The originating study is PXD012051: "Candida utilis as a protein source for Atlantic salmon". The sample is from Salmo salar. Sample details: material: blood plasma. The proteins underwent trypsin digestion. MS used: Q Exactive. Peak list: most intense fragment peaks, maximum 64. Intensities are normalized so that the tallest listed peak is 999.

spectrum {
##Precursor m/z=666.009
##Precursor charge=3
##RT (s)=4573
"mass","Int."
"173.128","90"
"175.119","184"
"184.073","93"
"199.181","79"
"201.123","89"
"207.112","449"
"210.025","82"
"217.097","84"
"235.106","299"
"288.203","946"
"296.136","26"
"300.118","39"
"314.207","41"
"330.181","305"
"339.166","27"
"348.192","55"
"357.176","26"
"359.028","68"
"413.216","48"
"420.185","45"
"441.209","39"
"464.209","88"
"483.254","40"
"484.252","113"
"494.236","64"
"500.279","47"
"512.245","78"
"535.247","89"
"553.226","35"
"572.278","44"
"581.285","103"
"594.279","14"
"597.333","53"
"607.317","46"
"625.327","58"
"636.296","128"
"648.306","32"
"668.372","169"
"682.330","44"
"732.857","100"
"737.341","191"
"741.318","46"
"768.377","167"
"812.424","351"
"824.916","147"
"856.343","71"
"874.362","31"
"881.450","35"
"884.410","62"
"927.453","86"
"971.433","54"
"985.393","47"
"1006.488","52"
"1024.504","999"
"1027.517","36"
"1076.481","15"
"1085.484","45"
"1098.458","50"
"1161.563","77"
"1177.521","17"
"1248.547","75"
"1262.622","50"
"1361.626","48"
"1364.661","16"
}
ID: FSILATTTHPDGSPAPDLR
Chance of being right: 0.99
Not ruled out: none found
Mods: none | Formula: C88H138N24O29 | Calculated monoisotopic mass: 1995.0062 Da | Explained intensity: 69% | Bond coverage: 13 of 18 | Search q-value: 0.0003 | Taxon: Salmo salar | Measured neutral mass: 1995.005 Da | Stretches of unproven order: F1-S2, G12-S13, P14-A15, P16-D17
Fragment ions: 173.128 (int SI-CO) | 175.119 (y(1)) | 201.123 (int SI) | 207.112 (a(2)) | 217.097 (b(2)-H2O) | 235.106 (b(2)) | 288.203 (y(2)) | 314.207 (int SIL) | 330.181 (b(3)-H2O) | 348.192 (b(3)) | 441.209 (int TTTH) | 483.254 (y(4)-NH3) | 500.279 (y(4)) | 572.278 (y(11)-H2O++) | 581.285 (y(11)++) | 668.372 (y(6)) | 682.330 (y(13)++) | 732.857 (y(14)++) | 768.377 (y(15)++) | 812.424 (y(8)) | 824.916 (y(16)++) | 927.453 (y(9)) | 1006.488 (y(10)-H2O) | 1024.504 (y(10)) | 1161.563 (y(11))
Another precursor seems to contribute: VLPSDSTTLNSFTTASSDR/3 at m/z 666.99, with 464.209 (y(4)) | 535.247 (y(5)) | 636.296 (y(6)) | 737.341 (y(7)) | 884.410 (y(8)) | 1085.484 (y(10)) | 1262.622 (b(12))